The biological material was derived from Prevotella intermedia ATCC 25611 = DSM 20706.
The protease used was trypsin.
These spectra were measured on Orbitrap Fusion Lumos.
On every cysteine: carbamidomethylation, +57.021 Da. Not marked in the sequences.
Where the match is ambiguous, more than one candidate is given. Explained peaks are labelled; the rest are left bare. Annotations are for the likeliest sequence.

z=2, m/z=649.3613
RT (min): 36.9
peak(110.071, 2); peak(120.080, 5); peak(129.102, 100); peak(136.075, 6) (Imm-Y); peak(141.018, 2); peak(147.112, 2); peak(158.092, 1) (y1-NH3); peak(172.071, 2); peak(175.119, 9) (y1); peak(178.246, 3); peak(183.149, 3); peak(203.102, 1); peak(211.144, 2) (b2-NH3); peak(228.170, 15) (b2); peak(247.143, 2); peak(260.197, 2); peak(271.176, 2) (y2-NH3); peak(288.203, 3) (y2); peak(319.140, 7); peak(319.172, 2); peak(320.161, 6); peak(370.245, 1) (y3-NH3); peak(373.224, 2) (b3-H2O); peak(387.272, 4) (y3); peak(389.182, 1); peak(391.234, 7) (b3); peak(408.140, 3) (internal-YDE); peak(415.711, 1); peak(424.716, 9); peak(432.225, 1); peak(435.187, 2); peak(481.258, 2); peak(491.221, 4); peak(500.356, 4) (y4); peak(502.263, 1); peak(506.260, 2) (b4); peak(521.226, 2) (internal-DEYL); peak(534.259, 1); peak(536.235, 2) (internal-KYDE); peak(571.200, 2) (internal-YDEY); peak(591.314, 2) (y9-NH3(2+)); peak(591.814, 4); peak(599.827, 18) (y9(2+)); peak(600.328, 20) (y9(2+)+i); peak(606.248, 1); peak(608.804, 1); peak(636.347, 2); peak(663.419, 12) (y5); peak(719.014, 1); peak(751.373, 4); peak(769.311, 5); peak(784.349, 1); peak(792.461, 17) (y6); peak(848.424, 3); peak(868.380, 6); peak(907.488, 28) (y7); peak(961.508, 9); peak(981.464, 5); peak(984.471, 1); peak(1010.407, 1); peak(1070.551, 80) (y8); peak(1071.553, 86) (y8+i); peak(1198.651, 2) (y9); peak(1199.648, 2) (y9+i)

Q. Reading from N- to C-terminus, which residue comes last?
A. That is arginine (R).

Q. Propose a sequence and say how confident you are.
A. VKYDEYLVLR 99%

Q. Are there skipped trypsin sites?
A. 1 altogether: after K2.

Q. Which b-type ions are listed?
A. b2, b3 and b4.